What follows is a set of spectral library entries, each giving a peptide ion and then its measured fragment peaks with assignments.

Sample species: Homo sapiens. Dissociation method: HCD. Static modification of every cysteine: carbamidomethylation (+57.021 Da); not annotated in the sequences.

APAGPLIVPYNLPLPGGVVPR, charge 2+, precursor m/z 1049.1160
155.082 2 int(GP)
159.092 5
169.097 6 b2
171.113 2
175.119 7 y1
183.149 6 int(PL-CO)
197.129 3 int(VP)
201.123 2
211.144 9 int(PL)
226.119 7 int(PAG)
268.165 5 int(GPL)
272.171 7 y2
279.134 2
297.155 5 b4
298.139 3
324.228 6 int(PLI)
325.188 2 int(NLP)
339.204 2 int(AGPL)
341.219 5
343.160 4
353.255 2
365.219 5 int(PLPG)
386.242 2
408.262 6
410.238 5 int(PGGVV)
436.256 14 int(PAGPL)
452.286 3
479.298 10 a6
507.292 12 b6
521.349 8
549.342 13 int(PAGPLI)
575.353 4
592.382 17 a7
606.362 4
620.376 20 b7
648.409 7
680.447 6
681.400 12 y7
691.455 5 a8
719.326 2
719.444 20 b8
758.379 4
870.462 3
891.545 19 y9
914.507 13
986.499 4
1004.628 5 y10
1037.502 6
1057.536 6
1209.590 8
1215.563 2
1228.725 3
1282.734 2
1285.750 8
1286.735 2
1361.753 5 y13-NH3
1378.784 100 y13
1473.802 4
1477.852 27 y14
1478.854 33 y14 13C
1479.876 11
1485.835 3
1590.941 6 y15
1591.941 7 y15 13C
Chance of being right: 99%

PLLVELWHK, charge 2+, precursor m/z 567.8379
110.071 9 H immonium
120.081 9
129.102 6 y1-H2O
130.086 3 y1-NH3
136.075 2
147.113 9 y1
156.077 3
159.092 3 W immonium
183.149 100 a2
185.164 7 int(LV-CO)
199.181 2 int(LL-CO)
211.144 72 b2
213.159 2 int(LV)
227.174 2 int(LL)
266.161 16 y2-H2O
284.009 11
284.172 30 y2
294.950 2
296.149 3 int(WH-CO)
324.145 8 int(WH)
324.227 31 b3
342.202 6 int(LVE)
344.914 2
350.983 3
395.300 3 a4
423.296 7 b4
429.214 2 int(ELW)
437.230 2 int(LWH)
454.973 2
455.285 3 int(LLVE)
455.968 2
462.766 3 y7^2+
464.959 6
465.955 7
470.251 18 y3
478.971 8
479.965 3
496.991 11
507.973 5
509.995 3
519.310 6 y8^2+
520.984 2
552.336 3 b5
583.335 14 y4
584.188 7
637.354 2
641.363 2
643.358 2
665.331 2
665.428 3 b6
694.365 9 y5-H2O
697.273 6
712.375 26 y5
750.434 2
778.423 7
796.325 2
809.375 6
811.446 41 y6
851.491 2 b7
906.515 6 y7-H2O
908.441 5
924.529 79 y7
1019.605 2 y8-H2O
1037.610 21 y8
Chance of being right: 99%

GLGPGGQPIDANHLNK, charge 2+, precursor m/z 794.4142
110.071 13 H immonium
120.081 4
127.086 8 int(GP-CO)
129.102 8 y1-H2O
143.117 9 a2
147.113 4 y1
155.081 13 int(GP)
171.113 6 b2
175.119 8
212.103 14 int(GPG)
228.134 6 b3
229.129 13
261.156 23 y2
269.124 11 int(GPGG)
286.151 14
295.140 4
312.168 4
322.188 12
323.135 10
340.161 28 int(PGGQ)
352.160 10
354.215 8 a5
374.240 10 y3
379.174 4
380.156 20
382.210 5 b5
397.182 17
411.237 6 a6
421.220 8 b6-H2O
435.272 10
439.231 5 b6
456.258 6
465.249 5
493.240 5
511.302 15 y4
522.267 8
532.251 14
539.290 8 a7
549.278 27 b7-H2O
549.358 3
567.290 9 b7
607.320 4
619.393 5
625.341 9 y5
648.311 13 int(PIDANH)
672.336 8 y13-NH3^2+
672.847 5
680.851 20 y13^2+
696.377 18 y6
700.851 6 y14-NH3^2+
709.361 16 y14^2+
761.392 16
776.396 5
777.389 9
811.407 17 y7
875.435 9 b10-NH3
924.476 3
986.499 5
1003.518 8 y9-H2O
1004.519 21 y9-NH3
1021.541 100 y9
1132.572 9 y10-NH3
1206.634 6 y11
1263.638 7 y12
Chance of being right: 99%

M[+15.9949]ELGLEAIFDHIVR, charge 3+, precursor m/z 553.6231
110.072 5 H immonium
111.572 9
113.060 5
120.081 13 F immonium
129.330 4
130.723 4
140.071 4
143.118 25 int(LG-CO)
157.133 7
167.081 4
169.506 4
171.113 10 int(LG)
175.119 32 y1
185.092 12
192.424 5
195.076 8
201.086 7 int(EA)
213.085 7 b2-CH4SO
213.991 5
214.639 4
243.133 8 int(EL)
249.090 11 a2
259.075 21 b2-H2O
262.668 13 y4^2+
274.188 9 y2
277.085 26 b2
298.176 7
300.156 8 int(ELG)
310.140 11
326.169 12 b3-CH4SO
330.952 25
332.945 12
346.928 10
348.925 35
350.217 6 int(HIV)
365.107 6
366.934 7
371.192 12 int(GLEA)
387.273 26 y3
390.168 11 b3
393.716 13 y6^2+
395.232 7
408.945 8
432.928 42
450.258 9 y7^2+
450.937 7
454.973 35
464.969 12
479.980 8
492.950 34
496.979 7
508.969 8
524.331 100 y4
541.293 11 y9-H2O^2+
635.349 9 y11^2+
639.356 50 y5
696.358 10 b7-CH4SO
761.584 8
768.421 7 y6-H2O
786.421 93 y6
899.511 30 y7
970.545 37 y8
1099.596 8 y9
1477.003 9
Chance of being right: 99%

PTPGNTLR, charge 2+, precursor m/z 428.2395
110.072 1
120.081 2
126.092 2
129.103 3
130.086 1
136.076 2
147.113 1
149.045 4
151.087 2
153.103 1
155.082 3 int(PG)
167.056 7
169.098 4
171.113 33 a2
175.119 7 y1
181.098 2 b2-H2O
197.093 1
199.108 18 b2
201.124 3
208.954 5
225.044 2
269.124 2 int(PGN)
288.203 2 y2
318.922 1
320.675 2 y6-NH3^2+
324.986 1
329.188 41 y6^2+
341.018 7
343.000 2
352.162 1
359.029 72
370.173 1 int(TPGN)
379.712 3 y7^2+
389.253 2 y3
503.295 5 y4
543.292 2 y5-NH3
560.317 18 y5
613.344 1
628.368 1
630.360 1
639.359 2 y6-H2O
640.343 3 y6-NH3
657.369 100 y6
714.390 2
758.417 7 y7
768.403 4
Chance of being right: 99%